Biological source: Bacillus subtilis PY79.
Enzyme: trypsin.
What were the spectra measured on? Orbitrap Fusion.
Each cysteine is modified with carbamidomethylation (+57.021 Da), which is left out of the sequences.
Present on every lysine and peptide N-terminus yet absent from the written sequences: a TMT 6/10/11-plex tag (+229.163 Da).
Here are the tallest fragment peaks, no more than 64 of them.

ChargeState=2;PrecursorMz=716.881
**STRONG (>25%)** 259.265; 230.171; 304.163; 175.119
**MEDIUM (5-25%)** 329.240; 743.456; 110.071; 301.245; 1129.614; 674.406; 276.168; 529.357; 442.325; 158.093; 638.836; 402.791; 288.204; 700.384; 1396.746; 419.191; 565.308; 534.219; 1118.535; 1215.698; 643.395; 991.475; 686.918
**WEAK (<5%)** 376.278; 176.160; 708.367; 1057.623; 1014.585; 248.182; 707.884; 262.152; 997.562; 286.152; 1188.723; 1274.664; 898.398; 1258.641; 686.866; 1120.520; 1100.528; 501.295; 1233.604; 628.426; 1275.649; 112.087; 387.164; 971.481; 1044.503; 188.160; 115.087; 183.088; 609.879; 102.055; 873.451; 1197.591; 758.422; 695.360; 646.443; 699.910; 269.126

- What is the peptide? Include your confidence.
  VLSVDRDN[+0.9840]ER, 0.99

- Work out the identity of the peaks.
  102.06 is immonium E | 112.09 is immonium R-NH3 | 158.09 is y1-NH3+ | 175.12 is y1+ | 230.17 is intact tag | 286.15 is y2-H2O+ | 301.25 is a1+ | 304.16 is y2+ | 329.24 is b1+ | 387.16 is int DRD | 419.19 is y3+ | 442.33 is b2+ | 529.36 is b3+ | 534.22 is y4+ | 565.31 is b8++ | 628.43 is b4+ | 707.88 is parent-H2O++ | 708.37 is parent-NH3++ | 743.46 is b5+ | 997.56 is b7-NH3+ | 1014.59 is b7+ | 1129.61 is b8+

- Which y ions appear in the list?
  y1, y2, y3 and y4.